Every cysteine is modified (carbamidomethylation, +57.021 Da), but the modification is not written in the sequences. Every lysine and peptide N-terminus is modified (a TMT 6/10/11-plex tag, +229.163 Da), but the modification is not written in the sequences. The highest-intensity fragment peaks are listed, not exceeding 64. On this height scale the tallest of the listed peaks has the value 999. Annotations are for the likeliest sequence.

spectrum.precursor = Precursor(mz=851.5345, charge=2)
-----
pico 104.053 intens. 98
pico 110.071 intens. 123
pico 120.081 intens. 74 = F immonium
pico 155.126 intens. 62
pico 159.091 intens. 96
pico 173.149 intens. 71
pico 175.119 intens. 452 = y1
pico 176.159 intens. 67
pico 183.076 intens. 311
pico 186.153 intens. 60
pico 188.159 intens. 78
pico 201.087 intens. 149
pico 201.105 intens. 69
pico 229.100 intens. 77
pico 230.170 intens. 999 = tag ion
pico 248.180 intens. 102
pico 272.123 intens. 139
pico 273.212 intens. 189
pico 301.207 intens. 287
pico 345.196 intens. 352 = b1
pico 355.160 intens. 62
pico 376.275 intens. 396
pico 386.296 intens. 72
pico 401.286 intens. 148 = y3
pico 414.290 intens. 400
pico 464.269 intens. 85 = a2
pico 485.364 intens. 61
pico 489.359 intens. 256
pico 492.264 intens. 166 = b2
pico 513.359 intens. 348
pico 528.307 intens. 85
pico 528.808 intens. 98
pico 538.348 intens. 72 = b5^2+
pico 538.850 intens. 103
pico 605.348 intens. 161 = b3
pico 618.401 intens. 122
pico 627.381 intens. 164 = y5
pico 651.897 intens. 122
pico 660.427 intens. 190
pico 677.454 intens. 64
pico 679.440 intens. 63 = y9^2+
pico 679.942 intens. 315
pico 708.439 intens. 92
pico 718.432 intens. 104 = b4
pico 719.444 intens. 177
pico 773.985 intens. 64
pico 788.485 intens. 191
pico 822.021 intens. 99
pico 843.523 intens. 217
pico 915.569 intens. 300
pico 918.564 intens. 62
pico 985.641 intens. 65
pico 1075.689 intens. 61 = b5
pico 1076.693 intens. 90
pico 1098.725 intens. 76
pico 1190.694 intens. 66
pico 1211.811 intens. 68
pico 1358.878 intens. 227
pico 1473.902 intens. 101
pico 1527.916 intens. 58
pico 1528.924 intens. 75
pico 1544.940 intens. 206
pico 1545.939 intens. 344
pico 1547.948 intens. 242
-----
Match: DFLLKPELLR [very strong]
Modified residues: only the fixed ones; Molecular formula: C75[13C]8H138N16[15N]2O19; Theoretical neutral mass: 1701.0595 Da; Precursor error: -3.0 ppm; Explained intensity: 28%; Bonds covered: 7 of 9; Residues the ladder does not order: P6-E7

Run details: This sample is of Mus musculus origin. Primary mouse lung fibroblasts were adapted for two weeks to different temperatures and medium osmolarities to study proteome and phosphoproteome adaptation to changes in water potential. Ten samples (five conditions in duplicate) were TMT-labelled, pooled and fractionated. The sample: material: primary lung fibroblasts; tmt channels: control, hypoosmotic, hyperosmotic, low temperature, high temperature (duplicates) mixed in one run. The enzyme used for digestion was trypsin. Instrument: Q Exactive (fragmentation by HCD).